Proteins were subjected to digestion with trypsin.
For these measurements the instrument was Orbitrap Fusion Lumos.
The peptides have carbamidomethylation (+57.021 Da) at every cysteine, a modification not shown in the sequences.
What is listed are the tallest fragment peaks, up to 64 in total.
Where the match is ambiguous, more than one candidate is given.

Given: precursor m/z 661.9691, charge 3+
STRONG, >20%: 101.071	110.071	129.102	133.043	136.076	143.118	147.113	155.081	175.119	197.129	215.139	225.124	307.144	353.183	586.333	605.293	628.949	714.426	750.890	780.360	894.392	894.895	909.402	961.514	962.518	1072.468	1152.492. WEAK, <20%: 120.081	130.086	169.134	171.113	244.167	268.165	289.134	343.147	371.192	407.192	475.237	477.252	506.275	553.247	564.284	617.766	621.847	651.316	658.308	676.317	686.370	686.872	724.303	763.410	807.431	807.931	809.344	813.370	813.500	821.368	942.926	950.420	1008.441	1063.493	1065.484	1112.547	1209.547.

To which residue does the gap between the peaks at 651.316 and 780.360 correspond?
A residue mass of 129.043, that of glutamate (E), matches the observed gap of 129.044.

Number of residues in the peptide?
Residue count: 17.

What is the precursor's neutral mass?
1982.885 Da, from (m/z − 1.00728) × 3.

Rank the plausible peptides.
VPGLCFTHYEESSGICK
Estimated probability: 99%

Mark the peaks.
110.07 -> Imm-H, 120.08 -> Imm-F, 129.10 -> y1-H2O, 130.09 -> y1-NH3, 133.04 -> Imm-C(cam), 136.08 -> Imm-Y, 147.11 -> y1, 169.13 -> a2, 197.13 -> b2, 268.17 -> internal PGL, 289.13 -> y2-H2O, 307.14 -> y2, 477.25 -> y4, 564.28 -> y5, 628.95 -> y16 3+, 651.32 -> y6, 676.32 -> internal PGLCFT, 780.36 -> y7, 809.34 -> y13 2+, 894.39 -> y15 2+, 894.90 -> y15 2+ isotope, 909.40 -> y8, 942.93 -> y16 2+, 1072.47 -> y9